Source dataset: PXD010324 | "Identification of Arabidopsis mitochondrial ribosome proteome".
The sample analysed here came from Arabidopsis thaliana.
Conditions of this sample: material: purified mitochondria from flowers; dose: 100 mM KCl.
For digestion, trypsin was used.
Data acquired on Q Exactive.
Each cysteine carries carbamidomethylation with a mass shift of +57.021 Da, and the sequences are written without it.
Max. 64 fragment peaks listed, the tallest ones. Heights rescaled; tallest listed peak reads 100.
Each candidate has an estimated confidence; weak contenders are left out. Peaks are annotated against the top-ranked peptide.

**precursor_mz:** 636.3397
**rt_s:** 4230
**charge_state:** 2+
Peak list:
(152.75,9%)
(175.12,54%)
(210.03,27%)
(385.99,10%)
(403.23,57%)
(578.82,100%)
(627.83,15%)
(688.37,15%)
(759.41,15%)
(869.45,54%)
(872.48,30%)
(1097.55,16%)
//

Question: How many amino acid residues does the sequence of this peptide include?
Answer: A total of 12 residues.

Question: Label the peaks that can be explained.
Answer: y1 = 175.12, y3 = 403.23, y6 = 688.37, y7 = 759.41, y8 = 872.48, y11^2+ = 578.82, b9 = 869.45, b11 = 1097.55, prec-NH3^2+ = 627.83

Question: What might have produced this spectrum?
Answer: DAGRIAGLDVER
Confidence in the match: 99%
Also possible: nothing close